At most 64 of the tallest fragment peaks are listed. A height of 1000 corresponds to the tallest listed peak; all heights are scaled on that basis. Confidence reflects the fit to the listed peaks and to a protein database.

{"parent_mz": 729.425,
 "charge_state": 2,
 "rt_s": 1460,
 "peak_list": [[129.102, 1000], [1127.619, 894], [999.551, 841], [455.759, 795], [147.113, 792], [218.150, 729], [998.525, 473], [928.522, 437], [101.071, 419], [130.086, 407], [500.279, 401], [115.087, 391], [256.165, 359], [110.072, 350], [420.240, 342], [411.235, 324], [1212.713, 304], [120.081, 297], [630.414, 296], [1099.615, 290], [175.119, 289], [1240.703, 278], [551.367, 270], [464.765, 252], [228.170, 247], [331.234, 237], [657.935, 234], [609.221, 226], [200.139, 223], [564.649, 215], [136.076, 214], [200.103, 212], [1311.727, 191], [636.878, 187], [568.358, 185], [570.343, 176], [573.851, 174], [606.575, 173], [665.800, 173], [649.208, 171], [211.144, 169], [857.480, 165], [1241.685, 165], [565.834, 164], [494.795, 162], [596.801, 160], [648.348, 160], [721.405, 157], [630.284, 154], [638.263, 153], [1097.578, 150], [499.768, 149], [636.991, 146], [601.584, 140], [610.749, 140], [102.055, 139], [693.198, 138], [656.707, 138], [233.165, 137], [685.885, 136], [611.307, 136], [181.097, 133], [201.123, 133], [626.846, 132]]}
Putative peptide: RGLQISTTAAQIAK - 99%
Chemical formula: C62H112N20O20
Matched intensity: 52%
Bonds covered: 7 of 13
Taxon: Homo sapiens
Observed mass: 1456.835 Da
Order not shown by the fragments: R1-I5, S6-T8
Labelled peaks: 101.071 = imm. Q; 129.102 = y1-H2O; 130.086 = y1-NH3; 147.113 = y1; 200.139 = y2-H2O; 201.123 = y2-NH3; 218.150 = y2; 331.234 = y3; 420.240 = b8-H2O++; 455.759 = b9-H2O++; 464.765 = b9++; 500.279 = b10++; 568.358 = b5; 857.480 = b8; 928.522 = b9; 999.551 = b10; 1099.615 = a11; 1127.619 = b11; 1212.713 = a12; 1240.703 = b12; 1311.727 = b13

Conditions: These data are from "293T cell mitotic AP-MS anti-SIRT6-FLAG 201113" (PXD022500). Species sampled: Homo sapiens. Conditions of this sample: strain: HEK293T; material: cells; treatment: paclitaxel (mitotic arrest); time: mitosis; medium: DMEM with 10% fetal bovine serum; extract: anti-FLAG immunoprecipitation, in-gel digest. enzyme=trypsin. The spectra come from Q Exactive HF, and fragmentation was by HCD.